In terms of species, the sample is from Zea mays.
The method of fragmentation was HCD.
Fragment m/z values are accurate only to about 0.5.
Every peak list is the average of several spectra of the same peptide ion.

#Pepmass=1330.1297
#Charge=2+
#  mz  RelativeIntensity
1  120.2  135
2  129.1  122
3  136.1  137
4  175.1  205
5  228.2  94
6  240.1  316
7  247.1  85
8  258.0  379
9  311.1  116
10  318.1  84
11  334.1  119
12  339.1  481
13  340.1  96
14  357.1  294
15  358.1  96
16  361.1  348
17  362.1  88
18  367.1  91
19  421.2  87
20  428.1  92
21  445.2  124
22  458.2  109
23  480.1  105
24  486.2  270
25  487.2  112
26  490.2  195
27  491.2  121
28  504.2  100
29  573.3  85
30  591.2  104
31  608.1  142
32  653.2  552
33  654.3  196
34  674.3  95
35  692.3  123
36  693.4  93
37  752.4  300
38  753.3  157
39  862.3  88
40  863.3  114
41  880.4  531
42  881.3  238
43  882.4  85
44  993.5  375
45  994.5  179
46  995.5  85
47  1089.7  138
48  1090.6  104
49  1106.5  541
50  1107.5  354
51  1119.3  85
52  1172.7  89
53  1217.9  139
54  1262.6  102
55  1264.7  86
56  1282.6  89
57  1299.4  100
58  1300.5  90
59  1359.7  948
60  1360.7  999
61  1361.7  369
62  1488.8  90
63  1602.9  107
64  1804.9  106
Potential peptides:
  EQVFSTYSDNQ[+0.9840]PGVLIQVYEGER, low
  EQVFSTYSDN[+0.9840]QPGVLIQVYEGER, very low
These differ only in where the modification sits.
Fragment ions (first sequence):
- 175.1: y1+
- 361.1: y3+
- 490.2: y4+
- 653.2: y5+
- 752.4: y6+
- 880.4: y7+
- 993.5: y8+
- 1106.5: y9+
- 1262.6: y11+
- 1359.7: y12+
- 1488.8: y13+
- 1804.9: y16+
- 258.0: b2+
- 357.1: b3+
- 504.2: b4+
- 591.2: b5+
- 692.3: b6+
- 1300.5: b11+
- 862.3: y7-H2O+
- 863.3: y7-NH3+
- 240.1: b2-H2O+
- 339.1: b3-H2O+
- 486.2: b4-H2O+
- 573.3: b5-H2O+
- 674.3: b6-H2O+
- 1282.6: b11-H2O+
- 136.1: immonium Y
- 358.1: b3+ M+1
- 362.1: y3+ M+1
- 654.3: y5+ M+1
- 753.3: y6+ M+1
- 881.3: y7+ M+1
- 994.5: y8+ M+1
- 1107.5: y9+ M+1
- 1360.7: y12+ M+1